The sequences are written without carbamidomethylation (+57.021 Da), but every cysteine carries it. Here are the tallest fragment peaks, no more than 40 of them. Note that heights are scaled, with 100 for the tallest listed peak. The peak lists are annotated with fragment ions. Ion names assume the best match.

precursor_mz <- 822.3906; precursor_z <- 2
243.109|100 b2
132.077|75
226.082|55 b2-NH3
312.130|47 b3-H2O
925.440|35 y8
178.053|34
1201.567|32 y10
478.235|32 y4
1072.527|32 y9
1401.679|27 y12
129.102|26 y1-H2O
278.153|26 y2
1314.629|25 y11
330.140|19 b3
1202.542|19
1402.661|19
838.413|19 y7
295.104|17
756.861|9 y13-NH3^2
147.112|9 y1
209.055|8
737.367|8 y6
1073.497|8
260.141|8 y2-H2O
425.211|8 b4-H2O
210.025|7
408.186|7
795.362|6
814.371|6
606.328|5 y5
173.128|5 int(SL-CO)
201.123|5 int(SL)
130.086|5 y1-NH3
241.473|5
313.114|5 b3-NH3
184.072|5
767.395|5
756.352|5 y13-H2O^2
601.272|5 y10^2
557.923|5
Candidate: NQSLEFSTMKAEMK [secure]
Modified residues: none; Formula: C69H114N18O24S2; Precursor mass error: -1.7 ppm; Intensity explained: 71%; Source protein: A-kinase anchor protein 4 (AKAP4, Q5JQC9); Position in protein: 462-475; Taxon: Homo sapiens

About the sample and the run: Material from Homo sapiens was analysed. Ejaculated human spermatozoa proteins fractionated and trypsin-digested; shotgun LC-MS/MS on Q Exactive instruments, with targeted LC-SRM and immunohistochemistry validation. Peptides were generated by digestion with trypsin. Fragment ions were generated by HCD.